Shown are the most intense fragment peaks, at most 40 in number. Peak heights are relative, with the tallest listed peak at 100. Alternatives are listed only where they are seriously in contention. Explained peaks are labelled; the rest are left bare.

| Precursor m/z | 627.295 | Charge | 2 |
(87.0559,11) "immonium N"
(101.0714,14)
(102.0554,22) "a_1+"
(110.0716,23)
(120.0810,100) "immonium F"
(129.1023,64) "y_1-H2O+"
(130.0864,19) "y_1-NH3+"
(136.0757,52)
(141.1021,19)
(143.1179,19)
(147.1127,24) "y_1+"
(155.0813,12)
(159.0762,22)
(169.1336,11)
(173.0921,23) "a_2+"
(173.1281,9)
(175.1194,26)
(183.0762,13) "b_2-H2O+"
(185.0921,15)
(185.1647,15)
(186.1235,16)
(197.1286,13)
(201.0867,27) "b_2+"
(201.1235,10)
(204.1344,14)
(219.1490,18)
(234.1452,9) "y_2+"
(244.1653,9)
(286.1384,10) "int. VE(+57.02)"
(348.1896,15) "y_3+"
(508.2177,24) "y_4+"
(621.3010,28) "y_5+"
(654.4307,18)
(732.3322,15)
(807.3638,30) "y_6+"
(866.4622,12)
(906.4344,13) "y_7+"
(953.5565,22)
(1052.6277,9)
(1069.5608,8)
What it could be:
1. EAFVE(+57.02)LC(+57.02)NSK (90%)
Modifications: carbamidomethylation on E5 and carbamidomethylation on C7
Chemical formula: C53H84N14O19S
Matched intensity: 52%
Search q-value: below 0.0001
Taxon: Phaeodactylum tricornutum
Order not shown by the fragments: E1-A2

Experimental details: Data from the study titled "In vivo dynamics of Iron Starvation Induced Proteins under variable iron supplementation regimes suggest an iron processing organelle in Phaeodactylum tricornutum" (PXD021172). This one is from Phaeodactylum tricornutum. The study follows the in vivo localisation of fluorescently tagged iron starvation induced proteins in the diatom Phaeodactylum tricornutum under different iron sources and iron status. A global proteomic analysis compared iron-deficient cells with iron-deficient cells exposed to the siderophore-analogue gallium-desferrichrome (Ga(III)-DFCH) to identify cellular responses to siderophores. Sample details: material: cells. Proteolytic enzyme: trypsin. Data were collected on Q Exactive Plus.